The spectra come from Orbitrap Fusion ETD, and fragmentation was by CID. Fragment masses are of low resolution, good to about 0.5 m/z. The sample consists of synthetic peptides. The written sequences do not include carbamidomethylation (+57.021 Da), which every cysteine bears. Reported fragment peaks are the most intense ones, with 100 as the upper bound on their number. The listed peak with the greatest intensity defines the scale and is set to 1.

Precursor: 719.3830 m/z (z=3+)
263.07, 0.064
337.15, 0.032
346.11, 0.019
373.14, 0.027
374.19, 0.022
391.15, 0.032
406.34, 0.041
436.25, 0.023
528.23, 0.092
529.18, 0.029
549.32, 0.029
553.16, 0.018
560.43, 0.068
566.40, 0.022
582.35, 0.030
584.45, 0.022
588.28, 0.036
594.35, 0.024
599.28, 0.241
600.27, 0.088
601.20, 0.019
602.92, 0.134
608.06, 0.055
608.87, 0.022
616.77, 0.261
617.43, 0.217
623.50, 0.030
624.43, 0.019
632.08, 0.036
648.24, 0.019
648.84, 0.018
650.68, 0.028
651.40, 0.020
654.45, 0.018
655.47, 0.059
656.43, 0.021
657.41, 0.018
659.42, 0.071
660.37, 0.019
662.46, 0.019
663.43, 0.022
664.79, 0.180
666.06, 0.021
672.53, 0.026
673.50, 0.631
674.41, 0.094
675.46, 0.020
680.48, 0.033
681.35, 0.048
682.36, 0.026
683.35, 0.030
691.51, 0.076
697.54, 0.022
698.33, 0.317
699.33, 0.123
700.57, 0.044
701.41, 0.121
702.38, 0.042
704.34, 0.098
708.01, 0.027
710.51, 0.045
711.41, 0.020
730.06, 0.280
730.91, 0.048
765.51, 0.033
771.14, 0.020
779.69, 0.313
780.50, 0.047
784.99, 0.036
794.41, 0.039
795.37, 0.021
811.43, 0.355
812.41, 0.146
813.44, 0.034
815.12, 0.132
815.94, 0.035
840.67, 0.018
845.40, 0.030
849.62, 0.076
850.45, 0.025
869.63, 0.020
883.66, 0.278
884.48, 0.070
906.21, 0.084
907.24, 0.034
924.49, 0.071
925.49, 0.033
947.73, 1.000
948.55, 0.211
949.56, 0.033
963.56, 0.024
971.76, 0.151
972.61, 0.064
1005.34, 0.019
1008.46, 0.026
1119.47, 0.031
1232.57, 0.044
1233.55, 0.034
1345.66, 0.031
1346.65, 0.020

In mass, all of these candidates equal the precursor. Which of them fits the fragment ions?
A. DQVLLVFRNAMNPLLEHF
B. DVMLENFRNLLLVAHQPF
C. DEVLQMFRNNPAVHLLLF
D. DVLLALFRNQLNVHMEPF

B, sequence DVMLENFRNLLLVAHQPF. Match counts for b and y ions: 7 for A, 28 for B, 7 for C and 5 for D.

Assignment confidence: 99%
Fragment ions: y2 at 263.07, b3 at 346.11, y3-H2O at 373.14, y3 at 391.15, y4 at 528.23, y4 isotope at 529.18, b5 at 588.28, y5 at 599.28, y5 isotope at 600.27, b10 2+ at 616.77, b11 2+ at 673.50, y6 at 698.33, y6 isotope at 699.33, b12 2+ at 730.06, b13 2+ at 779.69, y13 2+ at 784.99, y7-NH3 at 794.41, y7-NH3 isotope at 795.37, y7 at 811.43, y7 isotope at 812.41, b14 2+ at 815.12, y14 2+ at 849.62, b15 2+ at 883.66, y15 2+ at 906.21, y8 at 924.49, y8 isotope at 925.49, b16 2+ at 947.73, y16 2+ at 971.76, b9 at 1119.47, b10 at 1232.57, b10 isotope at 1233.55, b11 at 1345.66, b11 isotope at 1346.65